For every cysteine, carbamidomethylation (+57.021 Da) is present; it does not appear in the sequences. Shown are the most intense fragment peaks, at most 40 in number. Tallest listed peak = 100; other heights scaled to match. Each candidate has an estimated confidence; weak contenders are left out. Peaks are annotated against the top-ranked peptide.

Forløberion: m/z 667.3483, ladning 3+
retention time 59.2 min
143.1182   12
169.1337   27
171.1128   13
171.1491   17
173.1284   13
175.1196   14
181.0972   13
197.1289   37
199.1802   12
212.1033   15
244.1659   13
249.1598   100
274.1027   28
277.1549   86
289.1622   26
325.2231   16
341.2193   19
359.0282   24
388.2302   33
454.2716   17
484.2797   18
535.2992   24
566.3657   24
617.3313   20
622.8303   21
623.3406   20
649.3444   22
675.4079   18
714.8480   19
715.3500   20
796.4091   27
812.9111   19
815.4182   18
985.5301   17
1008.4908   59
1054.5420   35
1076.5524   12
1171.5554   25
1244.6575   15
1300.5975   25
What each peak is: no assignments
Rank 1: no confident match

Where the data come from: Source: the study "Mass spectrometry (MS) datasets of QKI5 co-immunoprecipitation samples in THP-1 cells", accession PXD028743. The sample under study is from Homo sapiens. Sample details: strain: THP-1; material: nuclear lysate; treatment: anti-QKI5 immunoprecipitation. The proteins underwent trypsin digestion. Spectra were recorded on Q Exactive using HCD fragmentation.